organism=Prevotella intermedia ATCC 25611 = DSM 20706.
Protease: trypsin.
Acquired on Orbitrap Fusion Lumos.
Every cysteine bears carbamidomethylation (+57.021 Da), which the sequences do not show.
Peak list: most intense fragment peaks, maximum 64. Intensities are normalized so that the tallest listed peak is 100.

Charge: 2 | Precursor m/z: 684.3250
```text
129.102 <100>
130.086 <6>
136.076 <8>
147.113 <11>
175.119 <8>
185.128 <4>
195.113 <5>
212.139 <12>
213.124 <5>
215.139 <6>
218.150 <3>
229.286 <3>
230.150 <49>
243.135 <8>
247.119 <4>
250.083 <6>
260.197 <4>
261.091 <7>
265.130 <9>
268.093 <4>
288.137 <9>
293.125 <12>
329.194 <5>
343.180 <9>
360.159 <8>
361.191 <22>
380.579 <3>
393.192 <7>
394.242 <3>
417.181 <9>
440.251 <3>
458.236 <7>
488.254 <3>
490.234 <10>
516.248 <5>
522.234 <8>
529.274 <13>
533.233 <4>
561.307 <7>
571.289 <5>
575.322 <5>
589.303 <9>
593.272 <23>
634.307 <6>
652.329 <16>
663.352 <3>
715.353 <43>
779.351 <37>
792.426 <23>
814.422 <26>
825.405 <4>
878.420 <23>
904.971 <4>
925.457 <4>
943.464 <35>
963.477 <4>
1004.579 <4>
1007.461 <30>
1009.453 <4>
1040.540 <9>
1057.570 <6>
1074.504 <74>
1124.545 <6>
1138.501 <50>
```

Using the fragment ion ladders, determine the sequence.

The 2+ precursor ion, m/z 684.3250, has neutral mass 1366.635 Da.

y series read C-terminus first; origin at water plus a proton (19.018):
y1 175.119: +156.101 = R
y3 393.192: +218.073 = maybe A + M(+15.99), or M + S; order not shown
y4 522.234: +129.042 = E
y5 593.272: +71.038 = A
y6 779.351: +186.079 = W
y7 878.420: +99.069 = V
y8 1007.461: +129.041 = E
y9 1138.501: +131.040 = M
Spacing between the final y ion and MH+: 229.14 = maybe K + T; order not shown

b series, read from the N-terminus, beginning at a proton (1.007):
b2 230.150: +229.143 = maybe K + T; order not shown
b3 361.191: +131.041 = M
b4 490.234: +129.043 = E
b5 589.303: +99.069 = V

Putting the steps together: <gap 229.143>MEVWAE<gap 218.073>R. This is not a full sequence.

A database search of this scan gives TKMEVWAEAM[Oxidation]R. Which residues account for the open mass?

229.143 Da is TK, whose residues add up to 229.143.
218.073 Da is AM[Oxidation], whose residues add up to 218.073.
Its calculated mass is 1366.637 Da, and the precursor gives 1366.635.

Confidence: confident, 99%
What each peak is: 175.119 [y1 +R]; 393.192 [y3 +AM[Oxidation]]; 522.234 [y4 +E]; 593.272 [y5 +A]; 779.351 [y6 +W]; 878.420 [y7 +V]; 1007.461 [y8 +E]; 1138.501 [y9 +M]; 230.150 [b2 +TK]; 361.191 [b3 +M]; 490.234 [b4 +E]; 589.303 [b5 +V]; 329.194 [y3-CH4SO]; 458.236 [y4-CH4SO]; 529.274 [y5-CH4SO]; 288.137 [y5-H2O 2+]; 715.353 [y6-CH4SO]; 814.422 [y7-CH4SO]; 943.464 [y8-CH4SO]; 1074.504 [y9-CH4SO]; 212.139 [b2-H2O]; 213.124 [b2-NH3]; 343.180 [b3-H2O]; 571.289 [b5-H2O]; 561.307 [a5]; 652.329 [precursor-CH4SO 2+]; 360.159 [MEV internal]; 488.254 [KMEV internal]